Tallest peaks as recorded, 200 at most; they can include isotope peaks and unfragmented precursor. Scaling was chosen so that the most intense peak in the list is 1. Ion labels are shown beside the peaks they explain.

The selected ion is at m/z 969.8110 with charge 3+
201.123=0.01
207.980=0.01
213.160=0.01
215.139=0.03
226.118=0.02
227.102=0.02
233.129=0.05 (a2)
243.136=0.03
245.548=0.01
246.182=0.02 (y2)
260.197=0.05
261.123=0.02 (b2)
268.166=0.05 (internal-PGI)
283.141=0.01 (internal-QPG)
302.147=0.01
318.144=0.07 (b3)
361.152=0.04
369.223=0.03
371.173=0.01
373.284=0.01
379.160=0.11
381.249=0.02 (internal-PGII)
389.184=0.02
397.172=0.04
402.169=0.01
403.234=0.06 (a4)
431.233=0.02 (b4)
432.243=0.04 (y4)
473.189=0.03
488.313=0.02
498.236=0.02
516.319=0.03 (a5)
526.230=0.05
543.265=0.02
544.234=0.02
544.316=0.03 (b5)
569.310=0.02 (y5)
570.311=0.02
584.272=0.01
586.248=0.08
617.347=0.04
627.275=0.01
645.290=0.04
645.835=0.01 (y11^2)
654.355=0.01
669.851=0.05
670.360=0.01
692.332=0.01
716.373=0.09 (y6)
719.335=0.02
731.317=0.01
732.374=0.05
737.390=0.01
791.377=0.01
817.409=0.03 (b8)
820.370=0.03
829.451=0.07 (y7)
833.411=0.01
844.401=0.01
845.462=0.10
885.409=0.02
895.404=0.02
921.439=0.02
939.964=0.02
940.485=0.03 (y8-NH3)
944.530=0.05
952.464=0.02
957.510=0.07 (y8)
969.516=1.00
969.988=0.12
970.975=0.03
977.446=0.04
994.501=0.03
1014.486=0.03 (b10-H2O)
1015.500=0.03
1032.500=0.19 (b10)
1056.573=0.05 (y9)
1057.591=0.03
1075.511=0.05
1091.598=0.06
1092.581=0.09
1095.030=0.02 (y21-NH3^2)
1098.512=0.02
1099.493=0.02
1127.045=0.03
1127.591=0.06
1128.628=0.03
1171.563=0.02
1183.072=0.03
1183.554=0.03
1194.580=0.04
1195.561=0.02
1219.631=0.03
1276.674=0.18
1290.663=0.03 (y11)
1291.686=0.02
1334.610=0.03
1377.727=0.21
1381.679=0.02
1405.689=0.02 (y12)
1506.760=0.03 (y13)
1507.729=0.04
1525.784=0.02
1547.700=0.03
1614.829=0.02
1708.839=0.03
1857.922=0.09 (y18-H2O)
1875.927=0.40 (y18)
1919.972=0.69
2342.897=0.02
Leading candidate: YPGIISADSQPGGGTTDYAVQIFHDAVK, 99%
PTMs: none; Molecular formula: C130H195N33O43; Theoretical neutral mass: 2906.4087 Da; Share of listed intensity explained: 26%; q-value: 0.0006; Taxon: Danio rerio

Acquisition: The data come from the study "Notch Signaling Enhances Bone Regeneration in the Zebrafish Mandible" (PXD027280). Taxonomy: Danio rerio. Experimental condition: material: regenerating mandible tissue. Proteolysis was carried out with trypsin. The experiment used Q Exactive HF as its mass spectrometer. Fragment peaks have been charge-reduced to 1+ wherever their charge could be determined.